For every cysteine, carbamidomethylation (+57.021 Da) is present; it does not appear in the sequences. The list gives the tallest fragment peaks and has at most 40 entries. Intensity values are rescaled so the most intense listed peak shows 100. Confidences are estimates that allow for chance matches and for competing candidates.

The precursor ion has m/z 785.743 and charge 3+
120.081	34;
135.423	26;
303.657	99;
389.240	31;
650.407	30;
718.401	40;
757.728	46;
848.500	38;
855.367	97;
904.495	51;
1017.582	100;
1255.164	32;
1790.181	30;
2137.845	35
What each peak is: y3 +LEK 389.24, y6 +SEL 718.40, y8 +SV 904.50, y9 +L 1017.58, b7 855.37
Peptide matches:
- LHDM(ox)VDQLEQILSVSELLEK (90%)
Chemical formula: C102H171N25O36S | Calculated monoisotopic mass: 2354.2039 Da | Intensity explained: 46% | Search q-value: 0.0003 | From protein: NBAS subunit of NRZ tethering complex (NBAS, A2RRP1) | Protein positions: 1033-1052 | Organism: Homo sapiens | Residues the ladder does not order: L1-Q7, L8-I11, S13-V14, S15-L17, L18-K20

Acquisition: Sample conditions: material: SDS-PAGE gel band of immunoprecipitate; treatment: immunoprecipitation with monoclonal antibody; extract: antibody pull-down, in-gel digest. Peptides were produced with trypsin as the protease. For these spectra the fragmentation method was HCD.